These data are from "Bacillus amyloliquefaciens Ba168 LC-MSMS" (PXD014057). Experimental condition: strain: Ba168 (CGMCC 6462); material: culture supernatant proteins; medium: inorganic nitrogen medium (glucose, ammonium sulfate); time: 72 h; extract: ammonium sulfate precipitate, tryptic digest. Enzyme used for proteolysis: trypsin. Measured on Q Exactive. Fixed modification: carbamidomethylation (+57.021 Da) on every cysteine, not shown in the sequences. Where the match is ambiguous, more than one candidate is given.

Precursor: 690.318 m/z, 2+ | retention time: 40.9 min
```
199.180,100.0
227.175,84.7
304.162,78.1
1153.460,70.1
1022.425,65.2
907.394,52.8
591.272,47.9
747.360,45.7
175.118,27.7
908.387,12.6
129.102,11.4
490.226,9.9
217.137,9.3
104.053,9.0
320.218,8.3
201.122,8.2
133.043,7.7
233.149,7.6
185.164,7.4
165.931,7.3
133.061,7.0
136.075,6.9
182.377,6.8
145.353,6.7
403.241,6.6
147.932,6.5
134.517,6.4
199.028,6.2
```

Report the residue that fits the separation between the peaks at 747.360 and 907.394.
The residue matching the gap of 160.034 is cysteine (C) with carbamidomethylation, residue mass 160.031.

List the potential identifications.
ILMDCGVTADER (99%)

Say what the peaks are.
104.05  imm M
133.04  imm C(cam)
175.12  y1
199.18  a2
201.12  VT internal
227.18  b2
304.16  y2
490.23  y4
591.27  y5
747.36  y7
907.39  y8
1022.43  y9
1153.46  y10

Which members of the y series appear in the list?
y1, y2, y4, y5, y7, y8, y9 and y10.